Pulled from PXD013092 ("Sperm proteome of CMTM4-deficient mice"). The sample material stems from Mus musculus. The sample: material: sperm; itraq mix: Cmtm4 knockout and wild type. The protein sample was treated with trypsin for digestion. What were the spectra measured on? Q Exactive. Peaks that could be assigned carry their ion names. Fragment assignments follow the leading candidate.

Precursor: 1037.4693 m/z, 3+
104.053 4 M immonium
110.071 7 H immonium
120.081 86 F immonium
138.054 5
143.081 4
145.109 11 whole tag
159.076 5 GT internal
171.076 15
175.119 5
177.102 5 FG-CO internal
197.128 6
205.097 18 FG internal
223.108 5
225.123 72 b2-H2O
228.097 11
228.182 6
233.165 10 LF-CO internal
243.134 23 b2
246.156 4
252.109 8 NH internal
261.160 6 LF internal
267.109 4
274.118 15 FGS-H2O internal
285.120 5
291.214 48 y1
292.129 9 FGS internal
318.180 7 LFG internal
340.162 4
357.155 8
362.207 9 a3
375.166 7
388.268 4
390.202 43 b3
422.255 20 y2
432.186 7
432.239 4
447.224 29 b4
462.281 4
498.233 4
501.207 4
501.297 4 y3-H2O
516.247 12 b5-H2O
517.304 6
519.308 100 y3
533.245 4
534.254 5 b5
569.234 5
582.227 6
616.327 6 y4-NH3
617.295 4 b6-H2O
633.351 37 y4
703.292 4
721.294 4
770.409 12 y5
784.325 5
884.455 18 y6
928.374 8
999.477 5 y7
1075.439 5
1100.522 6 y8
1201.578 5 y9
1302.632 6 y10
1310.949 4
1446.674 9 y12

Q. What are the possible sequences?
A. (ac)-SLFGSTSGFGTGGTSMFGSTTTDNHNPMK(itraq4)
Estimated confidence: very high

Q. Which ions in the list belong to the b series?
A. b2, b3, b4 and b5.

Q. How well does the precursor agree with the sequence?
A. We calculate m/z 1037.4699, so the error is -0.6 ppm.